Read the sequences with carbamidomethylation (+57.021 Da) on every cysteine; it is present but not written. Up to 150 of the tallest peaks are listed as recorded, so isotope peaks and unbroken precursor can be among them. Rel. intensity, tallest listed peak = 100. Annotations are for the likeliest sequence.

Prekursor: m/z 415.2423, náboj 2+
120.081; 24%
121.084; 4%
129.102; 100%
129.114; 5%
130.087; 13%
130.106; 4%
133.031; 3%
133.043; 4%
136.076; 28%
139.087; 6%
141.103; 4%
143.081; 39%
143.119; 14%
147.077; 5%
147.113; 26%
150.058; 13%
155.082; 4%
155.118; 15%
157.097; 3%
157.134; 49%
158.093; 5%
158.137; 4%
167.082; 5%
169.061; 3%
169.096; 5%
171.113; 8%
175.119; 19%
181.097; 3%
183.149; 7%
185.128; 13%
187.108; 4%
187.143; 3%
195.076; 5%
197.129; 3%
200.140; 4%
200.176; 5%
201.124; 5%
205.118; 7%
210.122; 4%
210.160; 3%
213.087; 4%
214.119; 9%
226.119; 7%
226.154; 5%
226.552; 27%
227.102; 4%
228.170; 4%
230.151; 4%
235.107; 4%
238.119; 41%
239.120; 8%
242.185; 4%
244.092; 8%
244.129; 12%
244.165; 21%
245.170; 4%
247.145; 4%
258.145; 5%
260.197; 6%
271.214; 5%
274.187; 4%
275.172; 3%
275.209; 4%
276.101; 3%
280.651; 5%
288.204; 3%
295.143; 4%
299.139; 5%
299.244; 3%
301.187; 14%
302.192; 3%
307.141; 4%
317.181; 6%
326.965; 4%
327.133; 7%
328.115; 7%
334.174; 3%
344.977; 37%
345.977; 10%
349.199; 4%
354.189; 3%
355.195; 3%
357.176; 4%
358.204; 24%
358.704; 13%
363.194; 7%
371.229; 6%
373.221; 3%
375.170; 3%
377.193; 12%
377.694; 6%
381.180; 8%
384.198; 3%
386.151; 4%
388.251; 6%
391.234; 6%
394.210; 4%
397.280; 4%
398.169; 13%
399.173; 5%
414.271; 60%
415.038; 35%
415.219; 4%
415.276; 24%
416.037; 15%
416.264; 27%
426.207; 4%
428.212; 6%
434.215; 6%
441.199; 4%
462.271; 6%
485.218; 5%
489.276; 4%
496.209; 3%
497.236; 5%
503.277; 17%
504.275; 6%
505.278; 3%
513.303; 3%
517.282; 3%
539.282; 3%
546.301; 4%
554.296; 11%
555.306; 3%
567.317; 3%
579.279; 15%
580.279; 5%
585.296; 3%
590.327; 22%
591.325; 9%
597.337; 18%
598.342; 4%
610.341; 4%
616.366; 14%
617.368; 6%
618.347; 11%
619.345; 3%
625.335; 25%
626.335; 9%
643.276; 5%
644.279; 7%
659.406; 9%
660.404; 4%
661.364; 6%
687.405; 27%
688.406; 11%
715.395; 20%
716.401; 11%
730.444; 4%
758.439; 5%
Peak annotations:
  129.102 y1-18
  130.087 y1-17
  130.106 y1-18 iso1
  143.081 b2
  147.113 y1
  214.119 b3
  242.185 y2-18
  260.197 y2
  371.229 y3-17
  388.251 y3
  503.277 y4
  616.366 y5
  617.368 y5 iso1
  687.405 y6
  688.406 y6 iso1
  758.439 y7
Hits: {"AAAIDQLK": "firm"}
PTMs: none
Elemental formula: C36H64N10O12
Monoisotopic mass: 828.4705 Da
Precursor error: -0.6 ppm
Backbone bonds with an ion: 7 of 7
Organism: Fervidobacterium pennivorans
Residues the ladder does not order: none
Likely co-fragmented peptide: VASAIIGAK, 2+, precursor 415.26. Ions: b2 171.113, b3 258.145, y3 275.172, y7 659.406, y8 730.444

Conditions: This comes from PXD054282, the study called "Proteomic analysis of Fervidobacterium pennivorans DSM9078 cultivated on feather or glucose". Sample species: Fervidobacterium pennivorans DSM 9078. Recorded for this sample: strain: DSM 9078; genome: CP003260. Protease: trypsin. The spectra were recorded on Orbitrap Exploris 480.